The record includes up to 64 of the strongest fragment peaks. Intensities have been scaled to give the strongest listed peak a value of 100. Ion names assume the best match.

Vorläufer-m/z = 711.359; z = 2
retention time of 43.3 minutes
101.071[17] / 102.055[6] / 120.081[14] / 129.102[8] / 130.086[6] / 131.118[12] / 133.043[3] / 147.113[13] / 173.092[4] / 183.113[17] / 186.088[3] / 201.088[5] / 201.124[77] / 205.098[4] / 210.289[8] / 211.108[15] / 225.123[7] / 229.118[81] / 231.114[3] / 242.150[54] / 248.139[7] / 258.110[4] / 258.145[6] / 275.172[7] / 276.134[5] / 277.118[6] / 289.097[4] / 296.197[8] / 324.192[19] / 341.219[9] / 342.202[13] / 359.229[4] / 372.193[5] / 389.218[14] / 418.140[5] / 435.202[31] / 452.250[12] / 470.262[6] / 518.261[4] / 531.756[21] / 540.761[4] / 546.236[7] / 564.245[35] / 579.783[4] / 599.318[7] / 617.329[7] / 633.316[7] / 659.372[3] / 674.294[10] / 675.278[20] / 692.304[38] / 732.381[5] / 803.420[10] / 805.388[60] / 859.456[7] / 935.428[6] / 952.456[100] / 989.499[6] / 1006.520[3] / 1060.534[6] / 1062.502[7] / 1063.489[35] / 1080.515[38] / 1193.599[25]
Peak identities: y1 +K at 147.113; y2 +Q at 275.172; y3 +C[+57.0215] at 435.202; y4 +E at 564.245; y5 +Q at 692.304; y6 +L at 805.388; y7 +F at 952.456; y8 +Q at 1080.515; y8++ at 540.761; y9 +I at 1193.599; b2 +EV at 229.118; b3 +I at 342.202; b4 +Q at 470.262; b5 +F at 617.329; y1-H2O at 129.102; y1-NH3 at 130.086; y2-NH3 at 258.145; y4-H2O at 546.236; y5-H2O at 674.294; y5-NH3 at 675.278; y7-NH3 at 935.428; y8-H2O at 1062.502; y8-NH3 at 1063.489; y8-H2O++ at 531.756; b2-H2O at 211.108; b3-H2O at 324.192; b4-H2O at 452.250; b5-H2O at 599.318; a1 at 102.055; a2 at 201.124; internal IQ at 242.150; internal QF-CO at 248.139; internal QE at 258.110; internal QF at 276.134; internal C[+57.0215]Q at 289.097; internal VIQ at 341.219; internal IQF at 389.218; internal QEC[+57.0215] at 418.140; internal FLQE at 518.261; immonium Q at 101.071; immonium F at 120.081; immonium C(cam) at 133.043
Suggested sequence: EVIQFLQEC[+57.0215]QK
Confidence: firm, 99%
Monoisotopic mass: 1420.7021 Da
Protein match: Sll1273 protein (sll1273, P73541)
Residues: 330-340
Protein's organism: Synechocystis sp.
Order not fixed by the main ion series: E1-V2

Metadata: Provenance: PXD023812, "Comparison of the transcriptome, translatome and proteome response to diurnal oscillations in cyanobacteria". Sample from Synechocystis sp. PCC 6803 substr. GT-I. Sample details: strain: PCC 6803 substrain GT-I; material: cells; medium: BG-11; setting: turbidostat photobioreactor, artificial day-night light regime, 7% CO2. Protein digestion was performed with trypsin. The instrument was Q Exactive HF, and the fragmentation method was HCD.